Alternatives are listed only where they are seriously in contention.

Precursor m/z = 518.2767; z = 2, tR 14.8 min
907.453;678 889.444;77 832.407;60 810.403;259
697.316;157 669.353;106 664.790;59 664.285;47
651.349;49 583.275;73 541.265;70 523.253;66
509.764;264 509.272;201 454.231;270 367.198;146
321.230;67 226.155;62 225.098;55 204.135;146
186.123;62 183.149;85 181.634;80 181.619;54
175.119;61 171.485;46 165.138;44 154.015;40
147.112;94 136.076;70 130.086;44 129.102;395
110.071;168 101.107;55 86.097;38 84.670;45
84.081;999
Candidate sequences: {"KPLNSEYGK": 0.99}
Modifications: none; Share of listed intensity explained: 83%; Backbone bonds with an ion: 7 of 8; Protein match: Photosystem II reaction center protein H (psbH, P56780); Taxon: Arabidopsis thaliana; Observed mass: 1034.539 Da; Order not fixed by the main ion series: S5-E6
Identified fragments:
  147.112 y1
  204.135 y2
  367.198 y3
  583.275 y5
  697.316 y6
  810.403 y7
  907.453 y8
  454.231 y8²⁺
  226.155 b2
  669.353 b6
  889.444 b8
  129.102 y1-H2O
  130.086 y1-NH3
  186.123 y2-H2O
  321.230 b3-H2O
  651.349 b6-H2O
  101.107 a1
  509.272 parent-H2O²⁺
  509.764 parent-NH3²⁺
  541.265 internal PLNSE
  84.081 immonium K-NH3
  86.097 immonium L/I
  136.076 immonium Y

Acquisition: Sample: Arabidopsis thaliana. Sample details: genotype: DCS3 overexpression (HA tag); treatment: immunoprecipitation bait DCS3 (HA tag). Digestion protease: trypsin. Mass spectrometer: Orbitrap Fusion. Fragmentation method: HCD.